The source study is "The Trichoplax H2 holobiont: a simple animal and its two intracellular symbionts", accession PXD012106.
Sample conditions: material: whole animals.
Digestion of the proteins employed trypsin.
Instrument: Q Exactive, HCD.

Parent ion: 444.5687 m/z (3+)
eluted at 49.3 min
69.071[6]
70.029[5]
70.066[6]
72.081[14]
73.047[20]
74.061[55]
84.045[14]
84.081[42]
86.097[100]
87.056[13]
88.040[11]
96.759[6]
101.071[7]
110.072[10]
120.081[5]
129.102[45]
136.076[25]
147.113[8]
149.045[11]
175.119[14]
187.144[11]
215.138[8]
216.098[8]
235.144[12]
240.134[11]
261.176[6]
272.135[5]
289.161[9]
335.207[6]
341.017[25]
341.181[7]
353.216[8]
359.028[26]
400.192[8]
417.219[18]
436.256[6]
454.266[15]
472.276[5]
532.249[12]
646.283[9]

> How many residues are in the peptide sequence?
Number of residues: 11.

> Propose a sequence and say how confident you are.
EKITITNDQNR
Probability: 99%
Alternatives: none in contention

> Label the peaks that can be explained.
86.097: L/I immonium; 74.061: T immonium; 84.081: K-NH3 immonium; 417.219: y3+; 454.266: b4-H2O+; 84.045: E-H2O immonium; 175.119: y1+; 87.056: N immonium; 532.249: y4+; 88.040: D immonium; 240.134: b2-H2O+; 646.283: y5+; 289.161: y2+; 353.216: b3-H2O+; 400.192: y3-NH3+; 101.071: Q immonium; 272.135: y2-NH3+; 472.276: b4+

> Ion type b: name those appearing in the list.
b4.